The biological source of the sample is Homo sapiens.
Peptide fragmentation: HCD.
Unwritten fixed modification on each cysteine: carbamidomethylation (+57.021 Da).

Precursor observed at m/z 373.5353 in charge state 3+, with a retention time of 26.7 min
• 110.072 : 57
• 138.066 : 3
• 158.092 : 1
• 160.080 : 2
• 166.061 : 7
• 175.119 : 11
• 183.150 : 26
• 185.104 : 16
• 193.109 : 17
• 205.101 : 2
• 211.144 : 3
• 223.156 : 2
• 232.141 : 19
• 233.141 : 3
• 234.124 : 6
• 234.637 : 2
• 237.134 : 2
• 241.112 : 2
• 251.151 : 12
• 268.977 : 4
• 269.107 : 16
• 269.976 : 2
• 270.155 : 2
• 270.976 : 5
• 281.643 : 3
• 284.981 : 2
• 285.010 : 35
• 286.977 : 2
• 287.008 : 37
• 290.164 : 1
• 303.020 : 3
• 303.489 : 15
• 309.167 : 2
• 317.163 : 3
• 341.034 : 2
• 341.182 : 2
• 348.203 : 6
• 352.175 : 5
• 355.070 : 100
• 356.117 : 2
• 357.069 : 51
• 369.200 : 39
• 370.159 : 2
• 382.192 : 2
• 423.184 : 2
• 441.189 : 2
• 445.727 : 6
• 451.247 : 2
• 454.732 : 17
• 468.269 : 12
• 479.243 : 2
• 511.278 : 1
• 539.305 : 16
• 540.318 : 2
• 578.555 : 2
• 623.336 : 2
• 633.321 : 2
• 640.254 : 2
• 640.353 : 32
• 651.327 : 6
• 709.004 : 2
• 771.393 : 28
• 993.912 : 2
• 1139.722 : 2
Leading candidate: PLHMTAVHGR - firm
Modified residues: none; Calculated mass: 1117.5815 Da; Precursor error: +2.3 ppm; Share of listed intensity explained: 56%; Backbone bonds with an ion: 9 of 9; Protein: Serine/threonine-protein phosphatase 6 regulatory ankyrin repeat subunit B (ANKRD44, Q8N8A2); Protein positions: 309-318; Observed mass: 1117.584 Da; Order not fixed by the main ion series: none
What each peak is:
• 110.072 : 57 imm. H
• 138.066 : 3 ?
• 158.092 : 1 y1-NH3
• 160.080 : 2 ?
• 166.061 : 7 ?
• 175.119 : 11 y1
• 183.150 : 26 a2
• 185.104 : 16 y3++
• 193.109 : 17 ?
• 205.101 : 2 ?
• 211.144 : 3 b2
• 223.156 : 2 int. LH-CO
• 232.141 : 19 y2
• 233.141 : 3 ?
• 234.124 : 6 ?
• 234.637 : 2 y4++
• 237.134 : 2 int. VH
• 241.112 : 2 int. HM-CO
• 251.151 : 12 int. LH
• 268.977 : 4 ?
• 269.107 : 16 int. HM
• 269.976 : 2 ?
• 270.155 : 2 y5++
• 270.976 : 5 ?
• 281.643 : 3 b5-H2O++
• 284.981 : 2 ?
• 285.010 : 35 ?
• 286.977 : 2 ?
• 287.008 : 37 ?
• 290.164 : 1 ?
• 303.020 : 3 ?
• 303.489 : 15 y8+++
• 309.167 : 2 ?
• 317.163 : 3 b6-H2O++
• 341.034 : 2 ?
• 341.182 : 2 y9+++
• 348.203 : 6 b3
• 352.175 : 5 y3-NH3
• 355.070 : 100 ?
• 356.117 : 2 ?
• 357.069 : 51 ?
• 369.200 : 39 y3
• 370.159 : 2 ?
• 382.192 : 2 int. LHM
• 423.184 : 2 ?
• 441.189 : 2 int. HMTA
• 445.727 : 6 y8-H2O++
• 451.247 : 2 a4
• 454.732 : 17 y8++
• 468.269 : 12 y4
• 479.243 : 2 b4
• 511.278 : 1 y9++
• 539.305 : 16 y5
• 540.318 : 2 ?
• 578.555 : 2 ?
• 623.336 : 2 a6
• 633.321 : 2 b6-H2O
• 640.254 : 2 ?
• 640.353 : 32 y6
• 651.327 : 6 b6
• 709.004 : 2 ?
• 771.393 : 28 y7
• 993.912 : 2 ?
• 1139.722 : 2 ?